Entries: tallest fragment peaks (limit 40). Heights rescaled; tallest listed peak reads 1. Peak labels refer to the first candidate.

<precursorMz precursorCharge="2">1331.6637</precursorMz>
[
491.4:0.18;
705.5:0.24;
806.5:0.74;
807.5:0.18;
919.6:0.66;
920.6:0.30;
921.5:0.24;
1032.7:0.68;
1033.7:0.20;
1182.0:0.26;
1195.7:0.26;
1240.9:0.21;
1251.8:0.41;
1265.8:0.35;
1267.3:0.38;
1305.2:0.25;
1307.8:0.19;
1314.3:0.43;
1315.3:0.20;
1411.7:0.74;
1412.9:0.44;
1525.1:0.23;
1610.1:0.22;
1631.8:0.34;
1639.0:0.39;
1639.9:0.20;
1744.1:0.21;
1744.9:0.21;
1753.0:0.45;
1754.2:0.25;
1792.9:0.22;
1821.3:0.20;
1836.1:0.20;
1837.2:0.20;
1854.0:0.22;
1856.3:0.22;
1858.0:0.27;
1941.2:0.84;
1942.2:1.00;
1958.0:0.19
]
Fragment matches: 491.4 y5, 806.5 y8, 919.6 y9, 1032.7 y10, 1195.7 y11, 1411.7 y13, 1525.1 y14, 1639.0 y15, 1753.0 y16, 1854.0 y17, 1941.2 y18, 1251.8 b11, 1744.1 b15, 1958.0 b17, 1307.8 y12-17, 1836.1 y17-18, 705.5 y7 or b6-17, 807.5 y8 isotope, 920.6 y9 isotope, 1033.7 y10 isotope, 1412.9 y13 isotope, 1639.9 y15 isotope, 1837.2 y17-18 isotope, 1942.2 y18 isotope
Interpretation: TYTDIQSTNNLSEYLLTDVSVSAK [0.99]
PTMs: none; Calculated mass: 2661.3021 Da; Intensity explained: 69%; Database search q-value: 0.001; Neutral mass: 2661.313 Da

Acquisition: Species listed for the study: Bathymodiolus thermophilus and Bathymodiolus azoricus. Conditions of this sample: material: gill tissue. Protein cleavage by trypsin. Expect fragment mass errors of up to 0.5 m/z.